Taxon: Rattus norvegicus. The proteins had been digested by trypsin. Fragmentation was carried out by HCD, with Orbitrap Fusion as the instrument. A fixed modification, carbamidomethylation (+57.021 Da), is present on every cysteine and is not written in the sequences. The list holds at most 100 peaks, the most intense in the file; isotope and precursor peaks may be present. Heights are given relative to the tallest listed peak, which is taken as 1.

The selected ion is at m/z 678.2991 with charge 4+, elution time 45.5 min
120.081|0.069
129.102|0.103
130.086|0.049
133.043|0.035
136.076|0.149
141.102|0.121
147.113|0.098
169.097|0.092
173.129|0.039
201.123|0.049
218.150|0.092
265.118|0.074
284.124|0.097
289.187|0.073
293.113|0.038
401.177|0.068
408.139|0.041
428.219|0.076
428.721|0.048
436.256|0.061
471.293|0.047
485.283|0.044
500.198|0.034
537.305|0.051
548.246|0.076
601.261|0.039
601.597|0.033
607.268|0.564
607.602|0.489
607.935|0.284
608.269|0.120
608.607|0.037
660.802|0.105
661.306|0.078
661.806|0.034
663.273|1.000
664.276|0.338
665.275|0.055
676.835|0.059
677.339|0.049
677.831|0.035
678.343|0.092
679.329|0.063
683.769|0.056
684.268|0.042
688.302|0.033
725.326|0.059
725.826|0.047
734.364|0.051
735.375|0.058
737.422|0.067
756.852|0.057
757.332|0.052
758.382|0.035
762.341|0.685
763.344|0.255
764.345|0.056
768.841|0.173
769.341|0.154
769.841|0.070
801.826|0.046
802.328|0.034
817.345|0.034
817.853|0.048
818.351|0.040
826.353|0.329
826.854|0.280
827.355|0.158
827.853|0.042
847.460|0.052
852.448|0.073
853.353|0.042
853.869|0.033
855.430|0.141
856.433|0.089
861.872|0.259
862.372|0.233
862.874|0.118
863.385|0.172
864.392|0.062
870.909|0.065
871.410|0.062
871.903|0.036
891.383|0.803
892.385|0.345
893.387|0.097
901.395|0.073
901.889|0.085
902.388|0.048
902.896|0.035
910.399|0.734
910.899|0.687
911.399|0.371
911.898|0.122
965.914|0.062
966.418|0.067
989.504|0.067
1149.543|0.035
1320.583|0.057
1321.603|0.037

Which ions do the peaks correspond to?
147.113 y_1 +K
218.150 y_2 +A
289.187 y_3 +A
436.256 y_4 +F
537.305 y_5 +T
737.422 y_7 +SL
852.448 y_8 +D
989.504 y_9 +H
1149.543 y_10 +C
660.802 y_12++ +GN
725.326 y_13++ +E
768.841 y_14++ +S
826.353 y_15++ +D
861.872 y_16++ +A
910.399 y_17++ +P
607.268 y_17+++
401.177 b_3 +RED
548.246 b_4 +F
663.273 b_5 +D
762.341 b_6 +V
891.383 b_7 +E
129.102 y_1-H2O
130.086 y_1-NH3
201.123 y_2-NH3
817.345 y_15-H2O++
853.353 y_16-NH3++
901.395 y_17-H2O++
965.914 y_18-H2O++
863.385 a_7
141.102 int(PA-CO)
169.097 int(PA)
284.124 int(PAD)
500.198 int(PADSE)
120.081 Imm-F
133.043 Imm-C(cam)
607.602 y_17+++ isotope
607.935 y_17+++ 2nd isotope
608.269 y_17+++ 3rd isotope
661.306 y_12++ isotope
661.806 y_12++ 2nd isotope
664.276 b_5 isotope
665.275 b_5 2nd isotope
725.826 y_13++ isotope
763.344 b_6 isotope
764.345 b_6 2nd isotope
769.341 y_14++ isotope
769.841 y_14++ 2nd isotope
817.853 y_15-H2O++ isotope
818.351 y_15-H2O++ 2nd isotope
826.854 y_15++ isotope
827.355 y_15++ 2nd isotope
827.853 y_15++ 3rd isotope
862.372 y_16++ isotope
862.874 y_16++ 2nd isotope
864.392 a_7 isotope
892.385 b_7 isotope
893.387 b_7 2nd isotope
901.889 y_17-H2O++ isotope
902.388 y_17-H2O++ 2nd isotope
902.896 y_17-H2O++ 3rd isotope
910.899 y_17++ isotope
911.399 y_17++ 2nd isotope
911.898 y_17++ 3rd isotope
966.418 y_18-H2O++ isotope

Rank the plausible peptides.
REDFDVEPADSEGNCHDSLTFAAK
Confidence: 0.99
Other possibilities: -